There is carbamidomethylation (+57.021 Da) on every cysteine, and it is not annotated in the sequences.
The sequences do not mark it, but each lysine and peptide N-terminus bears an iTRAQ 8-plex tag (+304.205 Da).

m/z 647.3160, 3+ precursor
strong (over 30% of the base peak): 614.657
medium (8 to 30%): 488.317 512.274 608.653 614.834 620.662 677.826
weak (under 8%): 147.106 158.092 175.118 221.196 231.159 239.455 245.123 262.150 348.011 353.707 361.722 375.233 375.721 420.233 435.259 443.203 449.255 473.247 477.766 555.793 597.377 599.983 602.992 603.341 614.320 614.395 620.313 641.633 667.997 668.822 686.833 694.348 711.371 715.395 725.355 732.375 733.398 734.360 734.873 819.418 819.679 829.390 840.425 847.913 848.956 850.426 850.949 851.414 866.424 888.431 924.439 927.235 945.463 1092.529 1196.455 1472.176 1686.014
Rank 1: RSTTFGS[+79.9663]SEDLLSR
Assignment confidence: 0.98
Not ruled out: n/a
Mods: phosphorylation on S7 | Formula: C71[13C]7H131N23[15N]O31P | Calculated mass: 1938.9355 Da | Precursor mass error: -4.8 ppm | Observed mass: 1938.926 Da
Peak annotations:
- y1-NH3+, 158.092
- y1+, 175.118
- b1++, 231.159
- y2-NH3+, 245.123
- y2+, 262.150
- y3+, 375.233
- b4++, 375.721
- b5++, 449.255
- b6++, 477.766
- y4+, 488.317
- b7-H3PO4++, 512.274
- b8-H3PO4++, 555.793
- y5+, 603.341
- precursor-H3PO4+++, 614.657
- b9-H3PO4++, 620.313
- precursor-NH3+++, 641.633
- b10-H3PO4++, 677.826
- y6+, 732.375
- b4-NH3+, 733.398
- b11-H3PO4++, 734.360
- b11-H3PO4++ 13C, 734.873
- y7+, 819.418
- y8-H3PO4+, 888.431
- y9-H3PO4+, 945.463
- y10-H3PO4+, 1092.529

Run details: This one is from Phaeodactylum tricornutum. Sample conditions: material: cells; fraction: fraction 2. For these measurements the instrument was LTQ Orbitrap Velos.